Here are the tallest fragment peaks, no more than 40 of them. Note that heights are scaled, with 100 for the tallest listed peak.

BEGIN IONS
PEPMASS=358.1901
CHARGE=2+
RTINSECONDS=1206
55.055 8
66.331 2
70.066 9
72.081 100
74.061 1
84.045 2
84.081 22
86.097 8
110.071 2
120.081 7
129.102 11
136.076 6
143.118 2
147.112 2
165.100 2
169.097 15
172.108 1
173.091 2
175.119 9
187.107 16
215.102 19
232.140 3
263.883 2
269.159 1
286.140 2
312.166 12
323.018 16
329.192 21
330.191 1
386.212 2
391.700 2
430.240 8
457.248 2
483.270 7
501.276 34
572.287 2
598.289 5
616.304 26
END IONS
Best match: VDATPGR
Confidence: almost certain, 99%
Modified residues: none
Calculated monoisotopic mass: 714.3661 Da
Mass error: -0.6 ppm
Bond coverage: 6 of 6
Precursor neutral mass: 714.366 Da
Order taken from the database: none
What each peak is:
imm(P)	70.07
imm(V)	72.08
imm(T)	74.06
internal AT	173.09
y1	175.12
a2	187.11
b2	215.10
y2	232.14
b3	286.14
y3-NH3	312.17
y3	329.19
y4	430.24
y5-H2O	483.27
y5	501.28
y6-H2O	598.29
y6	616.30

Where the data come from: Species sampled: Saccharomyces cerevisiae. Sample details: material: whole cell lysate, affinity pulldown eluate; medium: YPD; time: mid-exponential phase. Digestion was done with trypsin. Acquisition instrument: Q Exactive.